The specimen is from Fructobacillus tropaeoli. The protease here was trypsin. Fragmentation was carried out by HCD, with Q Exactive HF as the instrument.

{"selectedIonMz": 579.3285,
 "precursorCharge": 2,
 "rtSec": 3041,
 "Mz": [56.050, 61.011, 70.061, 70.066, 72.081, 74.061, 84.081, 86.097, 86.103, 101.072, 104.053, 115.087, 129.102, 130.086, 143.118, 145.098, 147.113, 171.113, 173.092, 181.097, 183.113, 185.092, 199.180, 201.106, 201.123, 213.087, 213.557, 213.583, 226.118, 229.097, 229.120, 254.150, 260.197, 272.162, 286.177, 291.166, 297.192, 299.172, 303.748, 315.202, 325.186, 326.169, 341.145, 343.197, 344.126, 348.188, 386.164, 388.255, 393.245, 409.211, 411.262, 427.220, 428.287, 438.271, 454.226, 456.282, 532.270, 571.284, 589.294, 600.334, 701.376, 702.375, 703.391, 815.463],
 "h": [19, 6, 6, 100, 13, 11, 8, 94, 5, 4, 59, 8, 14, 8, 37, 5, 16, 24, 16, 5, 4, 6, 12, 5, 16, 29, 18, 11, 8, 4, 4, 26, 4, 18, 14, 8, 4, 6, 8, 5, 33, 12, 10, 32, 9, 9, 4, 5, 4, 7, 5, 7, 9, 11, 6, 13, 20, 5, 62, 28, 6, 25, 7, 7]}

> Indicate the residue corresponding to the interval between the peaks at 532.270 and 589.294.
Taking the difference yields 57.024, in agreement with glycine (G), residue mass 57.021.

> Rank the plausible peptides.
GITALIGPSGSGK [high, 99%]

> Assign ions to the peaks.
70.066 = imm(P); 74.061 = imm(T); 84.081 = imm(K-NH3); 86.097 = imm(L/I); 129.102 = y1-H2O; 130.086 = y1-NH3; 143.118 = a2; 145.098 = int. TA-CO; 147.113 = y1; 171.113 = b2; 173.092 = int. TA; 185.092 = int. PS; 254.150 = b3-H2O; 272.162 = b3; 286.177 = int. ITA; 291.166 = y3; 315.202 = a4; 325.186 = b4-H2O; 343.197 = b4; 348.188 = y4; 386.164 = int. PSGSG; 428.287 = a5; 438.271 = b5-H2O; 456.282 = b5; 532.270 = y6; 571.284 = y7-H2O; 589.294 = y7; 702.375 = y8; 815.463 = y9

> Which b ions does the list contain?
b2, b3, b4 and b5.

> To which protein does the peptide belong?
Phosphate ABC transporter ATP-binding protein (FTRO_0013600, A0A3F3HDN4), residues 35 to 47 (shared; other genes: 1).